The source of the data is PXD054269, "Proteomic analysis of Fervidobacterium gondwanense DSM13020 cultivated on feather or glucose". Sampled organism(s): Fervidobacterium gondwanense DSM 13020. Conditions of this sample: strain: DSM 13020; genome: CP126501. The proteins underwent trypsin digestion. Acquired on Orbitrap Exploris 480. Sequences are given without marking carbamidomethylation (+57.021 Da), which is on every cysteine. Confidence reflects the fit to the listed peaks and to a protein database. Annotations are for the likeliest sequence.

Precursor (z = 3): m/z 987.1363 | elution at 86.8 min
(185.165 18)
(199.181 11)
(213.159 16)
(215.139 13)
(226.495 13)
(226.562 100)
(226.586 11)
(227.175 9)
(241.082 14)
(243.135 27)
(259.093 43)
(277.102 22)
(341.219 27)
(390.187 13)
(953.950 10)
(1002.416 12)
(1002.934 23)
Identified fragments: y2 = 277.10, y3 = 390.19, b2 = 213.16, b3 = 341.22, y2-H2O = 259.09, a2 = 185.17
What it could be:
1) VLQPETDLECAKDAADSCPTAAIIIEE (0.60)
Precursor neutral mass: 2958.387 Da